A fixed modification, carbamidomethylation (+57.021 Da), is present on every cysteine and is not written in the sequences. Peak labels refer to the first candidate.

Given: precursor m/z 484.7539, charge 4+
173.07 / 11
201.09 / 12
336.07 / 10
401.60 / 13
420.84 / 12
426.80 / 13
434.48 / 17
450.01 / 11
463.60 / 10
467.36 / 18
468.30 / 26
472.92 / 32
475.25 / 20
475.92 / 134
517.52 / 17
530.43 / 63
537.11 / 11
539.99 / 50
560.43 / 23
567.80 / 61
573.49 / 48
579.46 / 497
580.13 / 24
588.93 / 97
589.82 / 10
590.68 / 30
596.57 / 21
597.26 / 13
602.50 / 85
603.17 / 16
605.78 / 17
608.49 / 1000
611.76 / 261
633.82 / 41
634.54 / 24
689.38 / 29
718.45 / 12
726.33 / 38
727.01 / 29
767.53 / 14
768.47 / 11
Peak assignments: y5 (560.43), y9^2 (539.99), y11^2 (633.82), y13^2 (726.33), y14^3 (530.43), y15^3 (579.46), y16^3 (608.49), b10^2 (567.80), y16-18^3 (602.50)
Interpretation: LSFHGQSTIYLEGNNKK (confidence 99%)
PTMs: none; Precursor mass error: +0.8 ppm; Intensity explained: 64%; Bonds covered: 8 of 16; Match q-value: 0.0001; Protein match: UPF0173 metal-dependent hydrolase NWMN_1601 (NWMN_1601, A6QHP1); Protein's organism: Staphylococcus aureus; Observed mass: 1934.986 Da

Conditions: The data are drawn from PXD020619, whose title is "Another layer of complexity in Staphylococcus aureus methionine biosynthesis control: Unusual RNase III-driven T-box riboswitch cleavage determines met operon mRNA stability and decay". The sample comes from Staphylococcus aureus subsp. aureus str. Newman. The protease here was trypsin. The peptide ions were fragmented by CID. Low-resolution MS/MS; allow 0.5 m/z on fragment masses.